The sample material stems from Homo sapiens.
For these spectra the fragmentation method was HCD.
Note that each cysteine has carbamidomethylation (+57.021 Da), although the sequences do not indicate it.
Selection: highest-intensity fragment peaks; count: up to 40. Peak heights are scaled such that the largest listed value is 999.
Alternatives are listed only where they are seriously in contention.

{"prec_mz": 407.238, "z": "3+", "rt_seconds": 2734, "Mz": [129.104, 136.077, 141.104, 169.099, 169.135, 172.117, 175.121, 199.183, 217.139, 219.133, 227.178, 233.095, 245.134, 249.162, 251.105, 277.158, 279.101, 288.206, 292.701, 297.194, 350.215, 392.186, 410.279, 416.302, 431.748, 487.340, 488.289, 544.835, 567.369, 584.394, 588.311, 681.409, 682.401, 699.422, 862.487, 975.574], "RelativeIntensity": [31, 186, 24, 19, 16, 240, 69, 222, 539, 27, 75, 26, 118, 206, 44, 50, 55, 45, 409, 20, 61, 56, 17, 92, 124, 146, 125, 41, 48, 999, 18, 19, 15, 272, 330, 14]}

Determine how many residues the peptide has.
10 residues long.

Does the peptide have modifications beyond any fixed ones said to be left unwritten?
No, none.

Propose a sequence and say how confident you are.
MLIYDPAKRI (99%)

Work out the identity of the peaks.
288.206  y2
416.302  y3
487.340  y4
584.394  y5
292.701  y5^2+
699.422  y6
350.215  y6^2+
862.487  y7
431.748  y7^2+
975.574  y8
488.289  y8^2+
544.835  y9^2+
245.134  b2
567.369  y5-NH3
681.409  y6-H2O
682.401  y6-NH3
217.139  a2
141.104  int(PA-CO)
169.099  int(PA)
199.183  int(LI-CO)
227.178  int(LI)
249.162  int(IY-CO)
251.105  int(YD-CO)
277.158  int(IY)
279.101  int(YD)
297.194  int(PAK)
392.186  int(IYD)
136.077  immonium Y

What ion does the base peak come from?
The ion observed at m/z 584.394 is y5. It represents the last 5 residues (PAKRI), charge 1+.

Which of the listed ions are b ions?
b2.

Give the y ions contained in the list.
y2, y3, y4, y5, y6, y7, y8 and y9.